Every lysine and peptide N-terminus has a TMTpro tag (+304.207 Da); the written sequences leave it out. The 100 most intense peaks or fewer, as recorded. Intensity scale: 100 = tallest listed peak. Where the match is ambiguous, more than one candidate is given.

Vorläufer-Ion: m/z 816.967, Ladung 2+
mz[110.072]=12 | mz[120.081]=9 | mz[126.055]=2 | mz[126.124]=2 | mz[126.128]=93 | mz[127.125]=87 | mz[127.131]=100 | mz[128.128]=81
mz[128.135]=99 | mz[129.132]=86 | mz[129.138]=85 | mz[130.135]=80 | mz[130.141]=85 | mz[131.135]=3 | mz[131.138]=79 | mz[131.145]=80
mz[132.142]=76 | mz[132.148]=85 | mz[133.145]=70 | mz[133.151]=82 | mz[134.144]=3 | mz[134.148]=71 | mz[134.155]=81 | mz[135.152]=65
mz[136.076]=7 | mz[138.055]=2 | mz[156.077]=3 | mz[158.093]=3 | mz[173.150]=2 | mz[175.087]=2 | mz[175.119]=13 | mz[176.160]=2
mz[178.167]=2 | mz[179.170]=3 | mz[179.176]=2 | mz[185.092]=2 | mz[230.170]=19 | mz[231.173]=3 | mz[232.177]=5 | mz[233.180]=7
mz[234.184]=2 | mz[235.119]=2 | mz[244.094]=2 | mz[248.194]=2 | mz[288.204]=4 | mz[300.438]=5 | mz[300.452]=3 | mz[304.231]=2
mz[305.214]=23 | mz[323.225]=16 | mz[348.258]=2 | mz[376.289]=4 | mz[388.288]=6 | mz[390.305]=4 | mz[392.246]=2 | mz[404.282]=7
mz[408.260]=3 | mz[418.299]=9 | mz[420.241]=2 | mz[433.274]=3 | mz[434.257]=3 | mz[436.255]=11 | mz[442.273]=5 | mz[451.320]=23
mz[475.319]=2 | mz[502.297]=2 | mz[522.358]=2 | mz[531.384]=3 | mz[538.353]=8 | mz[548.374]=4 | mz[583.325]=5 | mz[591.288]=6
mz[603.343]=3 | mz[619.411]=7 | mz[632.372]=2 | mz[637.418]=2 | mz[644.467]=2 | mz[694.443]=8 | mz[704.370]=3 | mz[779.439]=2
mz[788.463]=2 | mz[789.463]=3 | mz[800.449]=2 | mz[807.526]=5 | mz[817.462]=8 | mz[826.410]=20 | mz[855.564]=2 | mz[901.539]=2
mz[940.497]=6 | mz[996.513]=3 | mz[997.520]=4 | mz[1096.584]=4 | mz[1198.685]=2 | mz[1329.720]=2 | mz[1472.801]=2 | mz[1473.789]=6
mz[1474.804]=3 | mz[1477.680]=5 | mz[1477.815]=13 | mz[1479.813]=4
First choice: MFQDIGVSK
Probability: 99%
Formula: C61[13C]14H123N13[15N]4O20S; Explained intensity: 86%; Bonds covered: 7 of 8; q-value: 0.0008; Source protein: Cullin-1 (CUL1, Q13616); Protein positions: 507-515; Species: Homo sapiens; Observed mass: 1631.919 Da
Peaks accounted for: y1 451.320, y2 538.353, y3 637.418, y4 694.443, y5 807.526, b1 436.255, b2 583.325, b4 826.410, b6 996.513, y3-H2O 619.411, a1 408.260, Imm-F 120.081, intact tag 305.214, reporter 126.124, reporter 126.128, reporter 127.125, reporter 127.131, reporter 128.128, reporter 128.135, reporter 129.132, reporter 129.138, reporter 130.135, reporter 130.141, reporter 131.135, reporter 131.138, reporter 131.145, reporter 132.142, reporter 132.148, reporter 133.145, reporter 133.151, reporter 134.144, reporter 134.148, reporter 134.155, reporter 135.152

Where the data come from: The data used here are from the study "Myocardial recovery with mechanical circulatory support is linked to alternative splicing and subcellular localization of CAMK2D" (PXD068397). The biological material was derived from Homo sapiens. Protein cleavage by trypsin. The experiment used Q Exactive HF-X as its mass spectrometer. Where isotope peaks gave a fragment's charge, it was converted to its singly charged m/z.